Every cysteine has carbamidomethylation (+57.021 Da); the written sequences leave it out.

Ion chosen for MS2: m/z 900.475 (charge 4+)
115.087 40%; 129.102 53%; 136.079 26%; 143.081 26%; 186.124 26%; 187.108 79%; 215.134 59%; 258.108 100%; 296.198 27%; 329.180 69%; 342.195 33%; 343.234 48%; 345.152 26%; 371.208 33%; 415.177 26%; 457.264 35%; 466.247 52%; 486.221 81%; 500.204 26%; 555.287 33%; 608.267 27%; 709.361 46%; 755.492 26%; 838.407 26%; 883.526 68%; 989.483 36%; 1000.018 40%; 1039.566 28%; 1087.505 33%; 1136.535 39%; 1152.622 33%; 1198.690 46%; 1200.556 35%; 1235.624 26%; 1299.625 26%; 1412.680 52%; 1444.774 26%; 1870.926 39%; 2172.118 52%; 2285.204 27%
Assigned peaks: 115.09 (a2), 143.08 (b2), 258.11 (b3), 296.20 (internal-PVV), 329.18 (internal-LNT), 466.25 (y3), 486.22 (b5), 709.36 (y5), 838.41 (y6), 1000.02 (y16²⁺), 1136.54 (y9-CH4SO), 1299.63 (y10), 1412.68 (y11), 1870.93 (y15)
Peptide call: AADVEILNTFQLLTAKPVVYLVNM(ox)TEKDYQR, strong, 90%
PTMs: oxidation on M24
Formula: C162H260N40O50S
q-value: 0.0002
Protein: Obg-like ATPase 1 (E5676_scaffold178G00400, A0A5D3C0N4)
Protein positions: 208-238
Taxon: Cucumis melo
Order taken from the database: V4-E5, I6-A15, P17-Y20, V22-T25, K27-D28, Y29-R31

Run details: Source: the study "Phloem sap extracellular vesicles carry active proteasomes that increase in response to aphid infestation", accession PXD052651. The specimen is from Cucumis melo var. momordica. Enzyme used for proteolysis: trypsin. Spectrometer: TripleTOF 5600.